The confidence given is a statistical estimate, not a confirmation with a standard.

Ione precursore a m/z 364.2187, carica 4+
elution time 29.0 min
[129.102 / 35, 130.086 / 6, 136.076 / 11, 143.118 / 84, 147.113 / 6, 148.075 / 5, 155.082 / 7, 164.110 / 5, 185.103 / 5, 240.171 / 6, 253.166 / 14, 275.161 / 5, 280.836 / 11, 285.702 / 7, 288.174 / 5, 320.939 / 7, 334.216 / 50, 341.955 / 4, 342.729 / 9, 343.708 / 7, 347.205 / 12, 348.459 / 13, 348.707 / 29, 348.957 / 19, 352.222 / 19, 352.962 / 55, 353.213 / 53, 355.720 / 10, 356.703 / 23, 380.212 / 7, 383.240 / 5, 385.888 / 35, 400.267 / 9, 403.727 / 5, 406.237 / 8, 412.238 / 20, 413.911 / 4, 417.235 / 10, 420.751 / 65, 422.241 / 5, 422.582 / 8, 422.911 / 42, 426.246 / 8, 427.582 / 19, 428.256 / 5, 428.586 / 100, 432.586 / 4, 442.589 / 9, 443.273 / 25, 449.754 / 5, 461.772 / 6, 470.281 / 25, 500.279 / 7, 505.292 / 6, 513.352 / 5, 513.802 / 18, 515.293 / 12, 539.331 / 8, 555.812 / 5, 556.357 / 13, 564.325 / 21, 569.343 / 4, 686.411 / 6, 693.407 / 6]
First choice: [Carbamidomethyl]-IRTSVHFRRPK
Assignment confidence: 45%
Close rivals: something unlisted (55%)
Peaks accounted for: y1-H2O = 129.102, y1-NH3 = 130.086, a1 = 143.118, y1 = 147.113, b2++ = 164.110, y6+++ = 280.836, y5-NH3++ = 343.708, y5++ = 352.222, y3-NH3 = 383.240, y3 = 400.267, y6-NH3++ = 412.238, y6++ = 420.751, b3 = 428.256, y10+++ = 428.586, y7-NH3++ = 461.772, y7++ = 470.281, y8-NH3++ = 505.292, y8++ = 513.802, b4 = 515.293, y9-NH3++ = 555.812, y9++ = 564.325, y5-NH3 = 686.411

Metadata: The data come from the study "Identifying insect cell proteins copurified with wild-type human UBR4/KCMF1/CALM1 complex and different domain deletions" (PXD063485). The origin of the sample is Trichoplusia ni. Experimental condition: strain: High Five cells; material: purified recombinant human UBR4/KCMF1/CALM1 complex with copurified insect proteins; extract: HisTrap affinity and size-exclusion purification. Protein cleavage by trypsin. Note that the data were acquired on Orbitrap Exploris 480 with HCD fragmentation.